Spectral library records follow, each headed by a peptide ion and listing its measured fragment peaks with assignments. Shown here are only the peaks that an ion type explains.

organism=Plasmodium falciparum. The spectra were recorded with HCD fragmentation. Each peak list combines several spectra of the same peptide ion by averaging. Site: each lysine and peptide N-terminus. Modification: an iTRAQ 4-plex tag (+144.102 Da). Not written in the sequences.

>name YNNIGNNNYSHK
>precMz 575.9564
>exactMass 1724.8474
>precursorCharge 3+
#peak_mz,I [%],assignment
110.0719,40,imm H
136.0764,60,imm Y
145.1087,30,tag ion
214.6420,16,y2²⁺
229.0945,23,int. NN
258.1586,8,y3²⁺
291.2168,100,y1
428.2769,42,y2
515.3098,31,y3
536.2618,33,b3
570.2834,9,precursor-NH3³⁺
649.3464,18,b4
678.3743,11,y4
706.3719,10,b5
820.4117,8,b6
Est. probability: 0.99

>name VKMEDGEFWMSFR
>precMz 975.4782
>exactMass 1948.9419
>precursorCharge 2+
#peak_mz,I [%],assignment
145.1084,43,tag ion
158.0926,9,y1-NH3
159.0919,26,imm W
175.1193,48,y1
216.1827,14,a1
244.1785,14,b1
305.1613,11,y2-NH3
322.1886,9,y2
392.1938,9,y3-NH3
409.2202,15,y3
488.3818,12,a2
516.3757,43,b2
539.2791,22,b7²⁺
540.2588,13,y4
612.8137,25,b8²⁺
647.4152,16,b3
648.3146,10,int. KMED
705.8546,9,b9²⁺
726.3415,16,y5
776.4611,19,b4
853.8943,27,y12²⁺
854.3959,33,y12²⁺+i
873.4098,28,y6
891.4871,83,b5
966.4760,21,precursor-H2O²⁺
1059.4735,100,y8
1077.5527,23,b7
1174.5015,23,y9
1224.6165,13,b8
1303.5421,17,y10
1434.5839,20,y11
Est. probability: 0.99